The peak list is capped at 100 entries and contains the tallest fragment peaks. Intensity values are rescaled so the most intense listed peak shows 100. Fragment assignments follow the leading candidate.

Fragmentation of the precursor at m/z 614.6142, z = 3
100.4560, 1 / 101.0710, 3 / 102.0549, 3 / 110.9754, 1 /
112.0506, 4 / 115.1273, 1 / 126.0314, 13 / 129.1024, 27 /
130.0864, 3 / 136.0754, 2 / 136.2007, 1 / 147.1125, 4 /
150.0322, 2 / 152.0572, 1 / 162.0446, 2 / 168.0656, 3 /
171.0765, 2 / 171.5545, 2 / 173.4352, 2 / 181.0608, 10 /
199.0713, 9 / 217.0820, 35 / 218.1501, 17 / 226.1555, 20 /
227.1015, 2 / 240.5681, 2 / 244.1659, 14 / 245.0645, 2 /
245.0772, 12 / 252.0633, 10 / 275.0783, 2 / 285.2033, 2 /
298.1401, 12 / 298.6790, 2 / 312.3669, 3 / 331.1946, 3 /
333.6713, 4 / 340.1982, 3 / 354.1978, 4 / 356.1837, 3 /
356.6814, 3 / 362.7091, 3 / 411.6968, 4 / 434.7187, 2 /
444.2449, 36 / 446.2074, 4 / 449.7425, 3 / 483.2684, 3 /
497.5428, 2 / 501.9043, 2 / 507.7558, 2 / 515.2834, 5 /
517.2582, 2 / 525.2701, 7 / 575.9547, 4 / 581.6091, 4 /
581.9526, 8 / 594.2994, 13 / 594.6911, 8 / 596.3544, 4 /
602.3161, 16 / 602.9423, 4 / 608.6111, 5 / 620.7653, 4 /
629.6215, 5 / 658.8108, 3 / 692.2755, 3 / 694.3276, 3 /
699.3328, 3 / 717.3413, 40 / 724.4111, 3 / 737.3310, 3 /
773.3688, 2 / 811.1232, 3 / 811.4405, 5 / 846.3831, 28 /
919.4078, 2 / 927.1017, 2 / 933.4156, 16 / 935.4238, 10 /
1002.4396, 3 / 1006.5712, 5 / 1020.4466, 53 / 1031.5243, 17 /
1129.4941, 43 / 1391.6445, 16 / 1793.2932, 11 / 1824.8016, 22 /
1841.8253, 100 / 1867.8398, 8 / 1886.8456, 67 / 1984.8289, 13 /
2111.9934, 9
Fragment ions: {"y(1)": 147.1125, "y(2)": 218.1501, "y(4)": 444.2449, "y(5)": 515.2834, "y(6)": 602.3161, "y(7)": 717.3413, "y(8)": 846.3831, "y(9)": 933.4156, "y(10)": 1020.4466, "b(2)": 285.2033, "b(5)": 694.3276, "b(6)^2+": 411.6968, "b(10)^2+": 620.7653, "y(1)-H2O": 129.1024, "y(1)-NH3": 130.0864, "y(7)-H2O": 699.3328, "y(10)-H2O": 1002.4396, "b(4)-H3PO4": 483.2684, "b(5)-H3PO4": 596.3544, "b(5)-H3PO4^2+": 298.6790, "b(6)-H3PO4": 724.4111, "b(6)-H3PO4^2+": 362.7091, "b(7)-H3PO4": 811.4405, "b(7)-H2O^2+": 446.2074, "b(8)-H3PO4^2+": 449.7425, "precursor-H3PO4^3+": 581.9526, "precursor-H2O^3+": 608.6111, "precursor": 1841.8253, "internal APE": 298.1401, "Imm-Q": 101.0710, "Imm-E": 102.0549}
Sequence: RKS(+79.97)ELQSSEDSAPEAK (prob. 0.99)
Mods: phosphorylation on S3
Calculated monoisotopic mass: 1840.8204 Da
Precursor error: +0.2 ppm
Matched intensity: 47%
Backbone bonds with an ion: 11 of 15
Species: Exaiptasia diaphana
Order not shown by the fragments: R1-K2, S3-L5, P13-E14

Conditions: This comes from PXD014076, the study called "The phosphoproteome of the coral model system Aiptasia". Organism of origin: Exaiptasia diaphana. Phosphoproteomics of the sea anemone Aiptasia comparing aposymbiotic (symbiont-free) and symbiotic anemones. Conditions of this sample: material: whole anemones; extract: TiO2 phosphopeptide enrichment after high pH fractionation. Protein digestion was performed with trypsin. Processing: isotope clusters collapsed and converted to charge 1; other peaks left as measured.